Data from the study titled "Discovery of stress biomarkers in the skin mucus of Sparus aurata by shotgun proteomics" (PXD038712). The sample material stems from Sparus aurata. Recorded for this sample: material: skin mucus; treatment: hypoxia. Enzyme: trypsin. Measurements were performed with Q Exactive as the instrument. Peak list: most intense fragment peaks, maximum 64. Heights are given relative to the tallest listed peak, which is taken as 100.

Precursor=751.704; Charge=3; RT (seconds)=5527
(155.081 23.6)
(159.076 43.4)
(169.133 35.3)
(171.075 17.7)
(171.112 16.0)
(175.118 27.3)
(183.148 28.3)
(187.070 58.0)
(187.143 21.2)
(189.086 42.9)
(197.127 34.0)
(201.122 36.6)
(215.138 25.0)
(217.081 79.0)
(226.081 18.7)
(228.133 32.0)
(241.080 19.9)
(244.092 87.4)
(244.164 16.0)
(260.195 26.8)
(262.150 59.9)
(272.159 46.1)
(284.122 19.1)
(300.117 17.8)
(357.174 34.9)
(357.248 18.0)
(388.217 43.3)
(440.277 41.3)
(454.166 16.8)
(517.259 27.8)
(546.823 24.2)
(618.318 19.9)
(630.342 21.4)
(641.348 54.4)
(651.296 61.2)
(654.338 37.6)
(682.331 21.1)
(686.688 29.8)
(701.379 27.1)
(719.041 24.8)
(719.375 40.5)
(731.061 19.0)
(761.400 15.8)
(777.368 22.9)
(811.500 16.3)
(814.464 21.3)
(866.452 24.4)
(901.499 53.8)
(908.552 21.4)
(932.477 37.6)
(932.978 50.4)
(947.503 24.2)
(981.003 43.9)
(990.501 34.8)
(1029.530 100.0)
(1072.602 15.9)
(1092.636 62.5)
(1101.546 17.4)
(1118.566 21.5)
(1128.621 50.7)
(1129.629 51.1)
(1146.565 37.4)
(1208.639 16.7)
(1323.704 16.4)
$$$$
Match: SEVQEEVEC[Carbamidomethyl]APSPHLSLTLK, fairly confident
Modifications: carbamidomethylation on C9 | Calculated monoisotopic mass: 2252.0995 Da | Bonds covered: 6 of 19 | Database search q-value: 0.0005 | Protein: E3 ubiquitin-protein ligase (HECTD1, A0A671UDV7) | Observed mass: 2252.090 Da | Order not shown by the fragments: S1-E2, V3-E8, C9-A10, P11-S12, H14-T18, L19-K20
Annotated peaks: 189.086 (a2), 217.081 (b2), 260.195 (y2), 546.823 (y10++), 811.500 (y7), 908.552 (y8), 1092.636 (y10), 1323.704 (y12)